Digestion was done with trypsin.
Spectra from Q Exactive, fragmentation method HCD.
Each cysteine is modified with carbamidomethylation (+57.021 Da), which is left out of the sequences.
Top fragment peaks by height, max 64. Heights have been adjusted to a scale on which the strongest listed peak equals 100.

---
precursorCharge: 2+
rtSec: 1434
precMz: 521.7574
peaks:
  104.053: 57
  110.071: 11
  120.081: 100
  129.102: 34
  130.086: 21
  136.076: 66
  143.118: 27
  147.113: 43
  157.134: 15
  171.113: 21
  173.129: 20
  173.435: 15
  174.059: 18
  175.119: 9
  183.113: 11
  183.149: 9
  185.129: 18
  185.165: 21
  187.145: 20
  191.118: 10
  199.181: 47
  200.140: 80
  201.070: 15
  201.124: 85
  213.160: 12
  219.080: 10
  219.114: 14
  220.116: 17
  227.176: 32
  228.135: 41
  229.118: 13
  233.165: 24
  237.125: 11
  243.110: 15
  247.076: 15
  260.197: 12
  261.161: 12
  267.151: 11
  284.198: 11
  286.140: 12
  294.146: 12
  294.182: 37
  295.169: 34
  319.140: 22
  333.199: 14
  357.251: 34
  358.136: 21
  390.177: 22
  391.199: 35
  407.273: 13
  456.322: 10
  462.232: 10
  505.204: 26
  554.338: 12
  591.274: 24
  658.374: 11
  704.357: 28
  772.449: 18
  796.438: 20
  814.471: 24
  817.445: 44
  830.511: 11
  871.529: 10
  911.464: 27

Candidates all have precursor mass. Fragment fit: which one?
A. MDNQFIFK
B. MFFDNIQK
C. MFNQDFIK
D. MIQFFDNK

Answer: A, MDNQFIFK.

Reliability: 0.99
Peaks accounted for: {"104.053": "immonium M", "120.081": "immonium F", "129.102": "y1-H2O", "130.086": "y1-NH3", "147.113": "y1", "219.080": "a2", "247.076": "b2", "294.182": "y2", "358.136": "internal-DNQ", "390.177": "internal-NQF", "505.204": "internal-DNQF", "554.338": "y4", "796.438": "y6", "911.464": "y7"}